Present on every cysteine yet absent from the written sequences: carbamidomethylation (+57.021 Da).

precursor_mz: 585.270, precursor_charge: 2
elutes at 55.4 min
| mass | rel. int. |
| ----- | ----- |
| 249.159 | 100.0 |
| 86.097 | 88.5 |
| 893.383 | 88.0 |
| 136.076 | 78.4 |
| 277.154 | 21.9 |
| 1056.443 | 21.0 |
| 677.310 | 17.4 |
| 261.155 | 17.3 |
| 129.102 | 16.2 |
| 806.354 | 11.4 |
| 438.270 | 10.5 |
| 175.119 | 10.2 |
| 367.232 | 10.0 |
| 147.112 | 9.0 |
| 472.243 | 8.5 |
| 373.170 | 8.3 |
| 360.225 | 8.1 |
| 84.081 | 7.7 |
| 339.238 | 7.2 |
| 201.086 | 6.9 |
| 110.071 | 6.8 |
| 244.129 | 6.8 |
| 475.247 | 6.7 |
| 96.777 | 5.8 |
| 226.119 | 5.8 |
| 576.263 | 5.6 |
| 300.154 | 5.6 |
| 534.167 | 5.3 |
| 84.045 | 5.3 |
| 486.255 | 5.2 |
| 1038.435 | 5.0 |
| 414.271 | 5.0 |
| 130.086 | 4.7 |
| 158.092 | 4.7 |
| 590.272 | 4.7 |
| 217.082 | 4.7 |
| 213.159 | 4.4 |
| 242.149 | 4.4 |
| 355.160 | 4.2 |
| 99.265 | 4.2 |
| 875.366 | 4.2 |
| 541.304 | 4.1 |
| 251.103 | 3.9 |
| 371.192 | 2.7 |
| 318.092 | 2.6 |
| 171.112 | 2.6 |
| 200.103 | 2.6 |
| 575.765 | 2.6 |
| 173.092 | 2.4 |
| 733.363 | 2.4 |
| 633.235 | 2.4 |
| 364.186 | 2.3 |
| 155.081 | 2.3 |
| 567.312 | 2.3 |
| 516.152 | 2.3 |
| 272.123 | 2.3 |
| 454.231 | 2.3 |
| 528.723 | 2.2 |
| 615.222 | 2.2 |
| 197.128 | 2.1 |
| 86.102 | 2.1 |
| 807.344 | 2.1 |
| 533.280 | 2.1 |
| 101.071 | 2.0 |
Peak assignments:
84.045 immonium E-H2O
84.081 immonium K-NH3
86.097 immonium L/I
129.102 y1-H2O
130.086 y1-NH3
136.076 immonium Y
147.112 y1
217.082 int. SE
244.129 y2-NH3
249.159 a2
251.103 int. YS
261.155 y2
277.154 b2
318.092 int. SDD
360.225 y3
364.186 b3
475.247 y4
528.723 y9 2+
576.263 precursor-H2O 2+
590.272 y5
677.310 y6
806.354 y7
875.366 y8-H2O
893.383 y8
1038.435 y9-H2O
1056.443 y9
First choice: IYSESDDVNK
Certainty: almost certain, 99%
Alternatives: none found
Modified residues: none
Monoisotopic mass: 1168.5248 Da
Cleavages seen: 9 of 9
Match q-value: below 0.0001
Stretches of unproven order: none

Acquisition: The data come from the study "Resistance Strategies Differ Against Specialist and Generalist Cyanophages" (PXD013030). The peptides result from digestion with trypsin. MS instrument: Q Exactive | fragmentation: HCD.